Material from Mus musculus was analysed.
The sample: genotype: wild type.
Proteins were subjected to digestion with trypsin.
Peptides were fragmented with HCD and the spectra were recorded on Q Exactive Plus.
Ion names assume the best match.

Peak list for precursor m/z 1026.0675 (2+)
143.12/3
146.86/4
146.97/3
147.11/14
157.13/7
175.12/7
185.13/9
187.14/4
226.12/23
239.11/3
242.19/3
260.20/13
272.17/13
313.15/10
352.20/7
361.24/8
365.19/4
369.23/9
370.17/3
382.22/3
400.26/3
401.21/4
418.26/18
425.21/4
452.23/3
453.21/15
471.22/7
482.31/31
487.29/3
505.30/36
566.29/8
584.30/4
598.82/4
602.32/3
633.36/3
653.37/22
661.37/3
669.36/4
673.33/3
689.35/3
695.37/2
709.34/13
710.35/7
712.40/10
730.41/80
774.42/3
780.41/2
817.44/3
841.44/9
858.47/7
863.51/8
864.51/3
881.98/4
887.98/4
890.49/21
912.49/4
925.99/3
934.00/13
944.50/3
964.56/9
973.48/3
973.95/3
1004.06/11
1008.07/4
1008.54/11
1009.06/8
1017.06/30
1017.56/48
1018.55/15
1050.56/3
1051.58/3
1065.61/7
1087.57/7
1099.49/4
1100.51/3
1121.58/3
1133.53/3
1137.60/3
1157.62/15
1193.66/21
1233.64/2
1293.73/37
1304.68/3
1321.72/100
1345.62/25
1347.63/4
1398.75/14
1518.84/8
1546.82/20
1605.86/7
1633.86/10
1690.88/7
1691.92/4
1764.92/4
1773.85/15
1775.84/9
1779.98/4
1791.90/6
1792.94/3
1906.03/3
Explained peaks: 147.11 [y1 +K], 260.20 [y2 +L], 361.24 [y3 +T], 418.26 [y4 +G], 505.30 [y5 +S], 633.36 [y6 +Q], 730.41 [y7 +P], 858.47 [y8 +Q], 1087.57 [y10 +TQ], 1398.75 [y13 +PLT], 1779.98 [y16 +PQR], 890.49 [y16++], 934.00 [y17++ +S], 185.13 [b2 +AL], 653.37 [b6], 863.51 [b8 +PL], 964.56 [b9 +T], 1065.61 [b10 +T], 1193.66 [b11 +Q], 1321.72 [b12 +Q], 661.37 [b12++], 1546.82 [b14 +PQ], 1633.86 [b15 +S], 817.44 [b15++], 1690.88 [b16 +G], 1791.90 [b17 +T], 242.19 [y2-H2O], 400.26 [y4-H2O], 487.29 [y5-H2O], 712.40 [y7-H2O], 841.44 [y8-NH3], 881.98 [y16-NH3++], 1304.68 [b12-NH3], 944.50 [b18-NH3++], 157.13 [a2], 1293.73 [a12], 1518.84 [a14], 1605.86 [a15], 1017.06 [prec-H2O++], 1017.56 [prec-NH3++], 226.12 [internal PQ], 313.15 [internal SPQ], 370.17 [internal PQSG], 382.22 [internal PQR], 471.22 [internal PQSGT], 584.30 [internal PQSGTL], 669.36 [internal PLTTQQ]
Interpretation: ALSPQRPLTTQQPQSGTLK, 99%
Elemental formula: C88H151N27O29
Monoisotopic mass: 2050.1171 Da
Error: +1.6 ppm
Share of listed intensity explained: 68%
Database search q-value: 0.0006
From protein: Synapsin-2 (Syn2, Q64332)
Protein positions: 424-442
Species: Mus musculus
Peptide ends: one end was not made by the enzyme